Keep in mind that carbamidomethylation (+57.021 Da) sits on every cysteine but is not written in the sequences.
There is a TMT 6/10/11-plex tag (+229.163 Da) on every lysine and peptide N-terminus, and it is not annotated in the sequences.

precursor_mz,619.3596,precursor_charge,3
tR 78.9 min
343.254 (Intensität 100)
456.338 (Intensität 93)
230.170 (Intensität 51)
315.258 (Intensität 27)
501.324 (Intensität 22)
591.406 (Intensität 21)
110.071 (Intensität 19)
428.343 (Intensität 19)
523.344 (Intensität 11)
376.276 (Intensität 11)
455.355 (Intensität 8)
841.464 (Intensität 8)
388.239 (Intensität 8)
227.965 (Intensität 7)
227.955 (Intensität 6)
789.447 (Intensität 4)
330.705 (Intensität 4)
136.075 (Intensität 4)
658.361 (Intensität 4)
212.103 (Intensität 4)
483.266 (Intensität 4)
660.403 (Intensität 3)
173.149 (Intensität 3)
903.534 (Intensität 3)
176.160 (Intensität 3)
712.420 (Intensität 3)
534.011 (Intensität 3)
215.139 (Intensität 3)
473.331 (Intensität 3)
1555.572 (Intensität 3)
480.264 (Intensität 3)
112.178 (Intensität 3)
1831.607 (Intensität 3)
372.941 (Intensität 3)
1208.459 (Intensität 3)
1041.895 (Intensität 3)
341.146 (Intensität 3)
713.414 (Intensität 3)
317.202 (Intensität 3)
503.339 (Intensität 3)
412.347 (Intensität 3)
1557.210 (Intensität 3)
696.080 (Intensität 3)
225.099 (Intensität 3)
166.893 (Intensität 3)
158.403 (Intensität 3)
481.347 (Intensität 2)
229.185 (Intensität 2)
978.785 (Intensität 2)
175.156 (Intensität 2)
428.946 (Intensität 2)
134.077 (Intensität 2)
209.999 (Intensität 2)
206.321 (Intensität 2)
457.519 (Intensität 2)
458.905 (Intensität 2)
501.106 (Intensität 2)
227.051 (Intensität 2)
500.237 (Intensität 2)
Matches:
1) SAIPNEILEHFK (confidence 99%)
Formula: C80[13C]8H140N18[15N]2O23
Calculated monoisotopic mass: 1855.0609 Da
Matched intensity: 29%
Bond coverage: 9 of 11
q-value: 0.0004
From protein: Nuclear pore complex protein Nup154 (Nup154, Q9V463)
Position in protein: 76-87
Taxon: Drosophila melanogaster
Observed mass: 1855.057 Da
What each peak is:
376.276 y1+
523.344 y2+
660.403 y3+
330.705 y3++
789.447 y4+
317.202 b1+
388.239 b2+
501.324 b3+
712.420 b5+
841.464 b6+
658.361 b10-H2O++
473.331 a3+
110.071 immonium H
230.170 whole tag

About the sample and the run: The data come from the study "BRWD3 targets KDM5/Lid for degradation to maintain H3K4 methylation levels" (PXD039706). Taxon: Drosophila melanogaster. Sample conditions: material: embryos; time: 18-24 h after egg laying; extract: anti-HA immunoprecipitation; mixed conditions: BRWD3-HA IP and Oregon-R control IP, 3 replicates each. The proteins had been digested by trypsin. Precursors were fragmented using HCD; instrument: Orbitrap Fusion.